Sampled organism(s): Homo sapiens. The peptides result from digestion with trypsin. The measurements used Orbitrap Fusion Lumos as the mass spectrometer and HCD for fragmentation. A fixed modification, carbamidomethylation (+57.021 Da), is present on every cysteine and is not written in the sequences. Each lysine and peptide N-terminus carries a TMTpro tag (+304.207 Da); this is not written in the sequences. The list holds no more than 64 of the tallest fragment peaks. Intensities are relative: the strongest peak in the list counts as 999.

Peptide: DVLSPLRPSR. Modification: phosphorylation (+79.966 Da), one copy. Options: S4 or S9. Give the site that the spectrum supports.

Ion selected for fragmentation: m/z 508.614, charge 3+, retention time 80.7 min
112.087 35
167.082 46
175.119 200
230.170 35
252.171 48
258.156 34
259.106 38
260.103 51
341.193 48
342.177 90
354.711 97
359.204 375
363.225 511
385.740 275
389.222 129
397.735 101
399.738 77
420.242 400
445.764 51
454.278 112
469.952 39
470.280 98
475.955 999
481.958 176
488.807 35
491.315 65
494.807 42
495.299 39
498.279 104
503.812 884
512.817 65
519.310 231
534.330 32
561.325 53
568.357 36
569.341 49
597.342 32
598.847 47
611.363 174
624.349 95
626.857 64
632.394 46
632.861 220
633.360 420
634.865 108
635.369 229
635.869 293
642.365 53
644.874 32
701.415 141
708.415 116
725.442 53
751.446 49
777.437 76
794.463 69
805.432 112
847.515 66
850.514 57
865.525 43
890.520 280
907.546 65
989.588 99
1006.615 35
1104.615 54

The residue carrying it is S4: DVLS(+79.97)PLRPSR. S4, not S9, is consistent with y3 at 359.204, y6^2 at 363.225 and y6 at 725.442.

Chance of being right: 0.99
Peak assignments:
- immonium R-17, 112.087
- y1, 175.119
- y4^2, 258.156
- y3-18, 341.193
- y3-17, 342.177
- y6-17^2, 354.711
- y3, 359.204
- y6^2, 363.225
- y7-98^2, 397.735
- b1, 420.242
- y8-98^2, 454.278
- parent-98^3, 475.955
- a2, 491.315
- y4-17, 498.279
- y9-98^2, 503.812
- b2, 519.310
- b7-98^2, 534.330
- y5-17, 611.363
- b3, 632.394
- b4-98, 701.415
- y6-17, 708.415
- y6, 725.442
- y7-98, 794.463
- y8-98, 907.546
- y9-98, 1006.615